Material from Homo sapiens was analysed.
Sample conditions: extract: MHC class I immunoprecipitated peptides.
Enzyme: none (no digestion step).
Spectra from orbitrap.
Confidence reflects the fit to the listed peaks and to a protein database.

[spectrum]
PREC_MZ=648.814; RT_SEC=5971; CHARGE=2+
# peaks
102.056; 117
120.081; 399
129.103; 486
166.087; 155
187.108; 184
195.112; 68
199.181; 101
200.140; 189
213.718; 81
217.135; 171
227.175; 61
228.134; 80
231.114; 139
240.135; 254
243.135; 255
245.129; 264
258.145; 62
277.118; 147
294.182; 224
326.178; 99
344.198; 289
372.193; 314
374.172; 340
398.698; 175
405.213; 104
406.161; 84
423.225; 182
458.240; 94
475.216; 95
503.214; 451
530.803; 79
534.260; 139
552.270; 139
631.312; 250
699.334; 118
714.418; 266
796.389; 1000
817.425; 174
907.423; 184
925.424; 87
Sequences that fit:
* [Gln->pyro-Glu]-QFIEPFEEKF [0.99]
Molecular formula: C64H85N11O18
Intensity explained: 75%
Backbone bonds with an ion: 7 of 9
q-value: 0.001
Protein match: CCR4-NOT transcription complex subunit 10 (CNOT10, Q9H9A5)
Protein positions: 138-147
Taxon: Homo sapiens
Assignments: y1 = 166.087, y2 = 294.182, y3 = 423.225, y4 = 552.270, y5 = 699.334, y6 = 796.389, y6 2+ = 398.698, y7 = 925.424, b3 = 372.193, y3-H2O = 405.213, y4-H2O = 534.260, y7-H2O = 907.423, a2 = 231.114, a3 = 344.198, int. PF-CO = 217.135, int. EK-H2O = 240.135, int. IE = 243.135, int. PF = 245.129, int. EK = 258.145, int. FE = 277.118, int. EPF = 374.172, int. FEE = 406.161, int. EPFE = 503.214, int. PFEEK = 631.312, imm. E = 102.056, imm. F = 120.081